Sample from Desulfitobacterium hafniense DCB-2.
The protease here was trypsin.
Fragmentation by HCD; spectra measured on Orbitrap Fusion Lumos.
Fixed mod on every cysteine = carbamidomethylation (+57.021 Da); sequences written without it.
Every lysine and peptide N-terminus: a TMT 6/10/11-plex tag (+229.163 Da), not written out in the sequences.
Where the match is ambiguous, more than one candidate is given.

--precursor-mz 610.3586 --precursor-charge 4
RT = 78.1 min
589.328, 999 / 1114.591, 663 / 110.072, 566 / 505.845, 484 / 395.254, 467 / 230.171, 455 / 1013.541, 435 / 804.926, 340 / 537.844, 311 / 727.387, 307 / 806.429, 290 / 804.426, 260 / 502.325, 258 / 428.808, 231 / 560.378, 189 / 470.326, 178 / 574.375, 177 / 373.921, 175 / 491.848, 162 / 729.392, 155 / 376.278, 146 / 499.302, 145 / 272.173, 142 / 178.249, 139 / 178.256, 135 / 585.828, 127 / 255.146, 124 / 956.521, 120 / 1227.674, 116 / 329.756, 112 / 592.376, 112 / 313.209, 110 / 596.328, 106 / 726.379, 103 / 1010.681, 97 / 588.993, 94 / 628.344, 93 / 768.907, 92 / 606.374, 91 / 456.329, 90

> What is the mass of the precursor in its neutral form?
From (m/z − 1.00728) × 4 we get 2437.405 Da.

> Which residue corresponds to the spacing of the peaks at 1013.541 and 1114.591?
The separation is 101.050, consistent with threonine (T) at residue mass 101.048.

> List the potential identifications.
KVLGM[Oxidation]AHITGGGLTENIPR - 0.99

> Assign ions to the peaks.
272.173 [y2], 499.302 [y4], 628.344 [y5], 729.392 [y6], 956.521 [y9], 1013.541 [y10], 1114.591 [y11], 1227.674 [y12], 428.808 [b4 2+], 502.325 [b5 2+], 537.844 [b6 2+], 606.374 [b7 2+], 255.146 [y2-NH3], 1010.681 [b6-CH4SO], 110.072 [imm(H)], 230.171 [cleaved tag]

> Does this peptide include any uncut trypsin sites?
1 missed, following K1.

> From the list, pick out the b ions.
b4, b5, b6 and b7.